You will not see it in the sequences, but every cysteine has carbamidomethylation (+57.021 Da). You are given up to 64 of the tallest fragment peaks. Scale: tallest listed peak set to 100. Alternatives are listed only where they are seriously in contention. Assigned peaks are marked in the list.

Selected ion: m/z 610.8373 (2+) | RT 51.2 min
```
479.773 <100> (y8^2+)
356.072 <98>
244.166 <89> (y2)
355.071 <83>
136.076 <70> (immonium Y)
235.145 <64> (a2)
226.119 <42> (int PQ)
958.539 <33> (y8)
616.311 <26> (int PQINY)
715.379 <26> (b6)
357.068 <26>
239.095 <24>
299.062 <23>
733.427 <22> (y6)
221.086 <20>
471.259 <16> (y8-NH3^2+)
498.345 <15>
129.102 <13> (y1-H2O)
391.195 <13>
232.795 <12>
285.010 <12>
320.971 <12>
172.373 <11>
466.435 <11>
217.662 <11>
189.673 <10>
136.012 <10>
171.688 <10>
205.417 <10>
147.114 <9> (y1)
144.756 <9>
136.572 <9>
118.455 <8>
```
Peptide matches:
1) VYPQINYVPK, probability 99%
Mods: none; Molecular formula: C59H89N13O15; Precursor error: -0.1 ppm; Share of listed intensity explained: 54%; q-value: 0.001; From protein: CFAP65-like ninth Ig-like domain-containing protein (PBANKA_0925700, A0A509AQ06); Protein's organism: Plasmodium berghei; Order not fixed by the main ion series: V1-Y2, P3-Q4, I5-N6, Y7-V8

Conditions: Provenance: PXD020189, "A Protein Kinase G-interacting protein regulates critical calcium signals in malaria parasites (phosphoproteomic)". Sample from Plasmodium berghei ANKA. Sample details: strain: ANKA. The protein sample was treated with trypsin for digestion. Instrument for these spectra: Orbitrap Fusion Lumos.